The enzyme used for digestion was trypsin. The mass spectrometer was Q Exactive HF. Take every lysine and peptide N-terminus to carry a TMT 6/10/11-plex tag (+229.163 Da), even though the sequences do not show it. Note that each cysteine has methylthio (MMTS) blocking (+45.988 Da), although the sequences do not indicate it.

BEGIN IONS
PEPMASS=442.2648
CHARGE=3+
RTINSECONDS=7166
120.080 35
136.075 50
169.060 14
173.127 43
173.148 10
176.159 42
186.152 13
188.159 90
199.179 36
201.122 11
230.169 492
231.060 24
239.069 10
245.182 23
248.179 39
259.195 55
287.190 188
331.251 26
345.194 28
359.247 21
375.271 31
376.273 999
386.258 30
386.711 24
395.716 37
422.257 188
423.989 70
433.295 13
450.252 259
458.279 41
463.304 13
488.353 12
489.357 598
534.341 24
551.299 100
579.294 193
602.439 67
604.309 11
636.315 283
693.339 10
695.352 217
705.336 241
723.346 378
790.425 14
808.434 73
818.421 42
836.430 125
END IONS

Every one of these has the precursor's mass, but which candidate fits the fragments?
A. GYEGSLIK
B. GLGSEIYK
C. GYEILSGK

A = GYEGSLIK.

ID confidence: firm
Fragment assignments:
y_1: 376.27
y_2: 489.36
y_2++: 245.18
y_3: 602.44
b_1: 287.19
b_2: 450.25
b_3: 579.29
b_4: 636.32
b_5: 723.35
b_6: 836.43
y_1-NH3: 359.25
b_5-H2O: 705.34
b_6-H2O: 818.42
a_1: 259.20
a_2: 422.26
a_3: 551.30
a_5: 695.35
a_6: 808.43
internal-SL-CO: 173.13
internal-SL: 201.12
Y immonium: 136.08
whole tag: 230.17